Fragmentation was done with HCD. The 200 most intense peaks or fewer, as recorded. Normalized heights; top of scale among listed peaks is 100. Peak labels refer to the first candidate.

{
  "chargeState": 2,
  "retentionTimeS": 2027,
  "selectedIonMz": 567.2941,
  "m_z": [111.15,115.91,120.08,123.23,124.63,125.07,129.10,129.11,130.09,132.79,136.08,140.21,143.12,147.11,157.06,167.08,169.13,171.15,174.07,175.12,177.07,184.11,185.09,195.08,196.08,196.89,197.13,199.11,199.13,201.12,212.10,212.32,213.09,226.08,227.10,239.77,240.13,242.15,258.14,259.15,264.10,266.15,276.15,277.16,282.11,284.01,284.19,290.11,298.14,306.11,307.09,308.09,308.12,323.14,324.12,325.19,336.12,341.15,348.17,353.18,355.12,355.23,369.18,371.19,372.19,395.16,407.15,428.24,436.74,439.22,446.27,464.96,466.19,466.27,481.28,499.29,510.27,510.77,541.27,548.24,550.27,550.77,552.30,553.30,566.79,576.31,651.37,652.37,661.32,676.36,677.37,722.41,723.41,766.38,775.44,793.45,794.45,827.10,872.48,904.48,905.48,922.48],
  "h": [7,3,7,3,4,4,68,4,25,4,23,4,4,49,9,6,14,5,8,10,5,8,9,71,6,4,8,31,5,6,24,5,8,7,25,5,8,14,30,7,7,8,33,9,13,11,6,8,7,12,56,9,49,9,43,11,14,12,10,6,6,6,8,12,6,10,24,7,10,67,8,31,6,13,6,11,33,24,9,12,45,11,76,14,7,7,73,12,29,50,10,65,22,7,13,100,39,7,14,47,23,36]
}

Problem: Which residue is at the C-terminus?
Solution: K = lysine.

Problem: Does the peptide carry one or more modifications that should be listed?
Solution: No modifications to list.

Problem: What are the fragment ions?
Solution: y1 (147.11); y2 (276.15); y3 (439.22); y4 (552.30); y5 (651.37); y6 (722.41); y7 (793.45); y8 (922.48); y9++ (510.27); b2 (212.10); b3 (341.15); y1-H2O (129.10); y1-NH3 (130.09); y2-H2O (258.14); y7-H2O (775.44); y8-H2O (904.48); b2-NH3 (195.08); b3-H2O (323.14); b3-NH3 (324.12); b4-NH3 (395.16); b5-NH3 (466.19); a2 (184.11); PE-CO internal (199.11); PE internal (227.10); AAV internal (242.15); LY internal (277.16); PEA internal (298.14); AAVL internal (355.23); PEAA internal (369.18); EAAV internal (371.19); Imm-Y (136.08); b2-NH3 isotope (196.08); y2-H2O isotope (259.15); y9++ isotope (510.77); y4 isotope (553.30); y5 isotope (652.37); y6 isotope (723.41); y7 isotope (794.45); y8-H2O isotope (905.48)

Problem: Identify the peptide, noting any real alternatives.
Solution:
  NPEAAVLYEK 0.99